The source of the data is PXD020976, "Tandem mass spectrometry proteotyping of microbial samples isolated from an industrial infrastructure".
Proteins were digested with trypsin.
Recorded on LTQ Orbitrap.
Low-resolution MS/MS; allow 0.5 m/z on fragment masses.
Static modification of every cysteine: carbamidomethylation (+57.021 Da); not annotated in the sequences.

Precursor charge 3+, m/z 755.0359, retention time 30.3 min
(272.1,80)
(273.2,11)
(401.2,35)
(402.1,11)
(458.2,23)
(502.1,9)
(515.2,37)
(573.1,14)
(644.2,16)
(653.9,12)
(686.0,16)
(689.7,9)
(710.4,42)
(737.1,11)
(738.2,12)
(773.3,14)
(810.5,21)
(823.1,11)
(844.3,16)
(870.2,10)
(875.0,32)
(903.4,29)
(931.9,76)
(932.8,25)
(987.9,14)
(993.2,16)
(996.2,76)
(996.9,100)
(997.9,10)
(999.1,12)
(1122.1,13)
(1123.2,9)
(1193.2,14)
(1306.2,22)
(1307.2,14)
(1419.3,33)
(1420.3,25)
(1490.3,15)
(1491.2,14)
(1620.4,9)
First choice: LFNEGDFGLEALLAEEGGEPR (near certain)
Modified residues: none
Elemental formula: C100H151N25O35
Calculated monoisotopic mass: 2262.0804 Da
Precursor error: +2.4 ppm
Precursor neutral mass: 2262.086 Da
Annotation:
mz,ion
272.1,y2
401.2,y3
458.2,y4
515.2,y5
644.2,y6
773.3,y7
844.3,y8
823.1,b7
653.9,b12(2+)
710.4,b13(2+)
810.5,b15(2+)
875.0,b16(2+)
903.4,b17(2+)
931.9,b18(2+)
996.9,b19(2+)
737.1,b14-H2O(2+)
993.2,b9 or y19-H2O(2+)
402.1,y3 isotope